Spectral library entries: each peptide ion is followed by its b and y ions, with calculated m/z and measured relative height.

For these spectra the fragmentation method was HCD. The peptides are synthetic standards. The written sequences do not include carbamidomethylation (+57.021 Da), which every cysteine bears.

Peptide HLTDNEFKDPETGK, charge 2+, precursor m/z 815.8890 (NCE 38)
147.113 Th / 32 <y(1)>, 204.134 Th / 21 <y(2)>, 251.150 Th / 100 <b(2)>
305.182 Th / 56 <y(3)>, 352.198 Th / 8 <b(3)>, 434.225 Th / 7 <y(4)>
467.225 Th / 12 <b(4)>, 531.277 Th / 73 <y(5)>, 581.268 Th / 7 <b(5)>
599.280 Th / 10 <b(10)²⁺>, 646.304 Th / 6 <y(6)>, 710.310 Th / 10 <b(6)>
774.399 Th / 7 <y(7)>, 1100.501 Th / 10 <b(9)>, 1380.628 Th / 8 <y(12)>

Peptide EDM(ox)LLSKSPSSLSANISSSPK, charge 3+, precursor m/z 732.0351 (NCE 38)
147.113 Th / 24 <y(1)>, 244.166 Th / 100 <y(2)>, 245.077 Th / 15 <b(2)>
331.198 Th / 39 <y(3)>, 392.112 Th / 61 <b(3)>, 418.230 Th / 26 <y(4)>
505.196 Th / 12 <b(4)>, 505.262 Th / 77 <y(5)>, 618.346 Th / 26 <y(6)>
637.833 Th / 5 <y(13)²⁺>, 732.389 Th / 68 <y(7)>, 803.426 Th / 40 <y(8)>
845.422 Th / 4 <b(16)²⁺>, 890.458 Th / 75 <y(9)>, 920.439 Th / 6 <b(8)>
1003.542 Th / 12 <y(10)>, 1090.574 Th / 14 <y(11)>, 1177.606 Th / 9 <y(12)>
1274.659 Th / 18 <y(13)>, 1361.691 Th / 6 <y(14)>

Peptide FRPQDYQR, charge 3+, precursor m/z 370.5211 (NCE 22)
152.092 Th / 2 <y(2)²⁺>, 152.592 Th / 4 <b(2)²⁺>, 175.119 Th / 23 <y(1)>
233.624 Th / 14 <y(3)²⁺>, 265.148 Th / 6 <b(4)²⁺>, 291.138 Th / 2 <y(4)²⁺>
303.178 Th / 93 <y(2)>, 304.177 Th / 95 <b(2)>, 322.661 Th / 20 <b(5)²⁺>
401.230 Th / 4 <b(3)>, 403.693 Th / 100 <y(6)²⁺>, 404.193 Th / 48 <b(6)²⁺>
466.241 Th / 89 <y(3)>, 481.744 Th / 51 <y(7)²⁺>, 529.288 Th / 15 <b(4)>
581.268 Th / 73 <y(4)>, 644.315 Th / 49 <b(5)>, 709.326 Th / 15 <y(5)>
806.379 Th / 2 <y(6)>, 807.378 Th / 4 <b(6)>

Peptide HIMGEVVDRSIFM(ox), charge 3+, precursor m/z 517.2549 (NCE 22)
166.053 Th / 52 <y(1)>, 251.150 Th / 8 <b(2)>, 284.631 Th / 1 <b(5)²⁺>
313.122 Th / 38 <y(2)>, 334.165 Th / 3 <b(6)²⁺>, 382.191 Th / 2 <b(3)>
383.699 Th / 2 <b(7)²⁺>, 392.687 Th / 1 <y(6)²⁺>, 426.206 Th / 1 <y(3)>
439.212 Th / 2 <b(4)>, 442.221 Th / 12 <y(7)²⁺>, 491.755 Th / 3 <y(8)²⁺>
513.238 Th / 1 <y(4)>, 519.263 Th / 6 <b(9)²⁺>, 562.779 Th / 13 <b(10)²⁺>
568.255 Th / 27 <b(5)>, 619.322 Th / 71 <b(11)²⁺>, 667.323 Th / 34 <b(6)>
669.339 Th / 4 <y(5)>, 692.856 Th / 100 <b(12)²⁺>, 766.392 Th / 2 <b(7)>
784.366 Th / 28 <y(6)>, 883.434 Th / 15 <y(7)>, 982.503 Th / 1 <y(8)>
1237.636 Th / 1 <b(11)>

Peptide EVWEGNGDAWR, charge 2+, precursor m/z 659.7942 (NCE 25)
175.119 Th / 46 <y(1)>, 229.118 Th / 13 <b(2)>, 415.198 Th / 9 <b(3)>
545.739 Th / 69 <y(9)²⁺>, 604.284 Th / 36 <y(5)>, 718.327 Th / 32 <y(6)>
775.348 Th / 100 <y(7)>, 904.391 Th / 58 <y(8)>, 1090.470 Th / 46 <y(9)>

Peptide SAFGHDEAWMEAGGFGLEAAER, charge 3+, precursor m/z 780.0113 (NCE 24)
175.119 Th / 10 <y(1)>, 375.199 Th / 6 <y(3)>, 446.236 Th / 14 <y(4)>
501.209 Th / 25 <b(9)²⁺>, 539.270 Th / 11 <y(11)²⁺>, 566.729 Th / 26 <b(10)²⁺>
575.278 Th / 32 <y(5)>, 631.251 Th / 31 <b(11)²⁺>, 666.769 Th / 10 <b(12)²⁺>
688.362 Th / 12 <y(6)>, 723.791 Th / 10 <b(14)²⁺>, 745.384 Th / 86 <y(7)>
892.452 Th / 25 <y(8)>, 949.474 Th / 33 <y(9)>, 1001.411 Th / 46 <b(9)>
1006.495 Th / 100 <y(10)>, 1077.532 Th / 25 <y(11)>, 1132.452 Th / 9 <b(10)>
1261.494 Th / 11 <b(11)>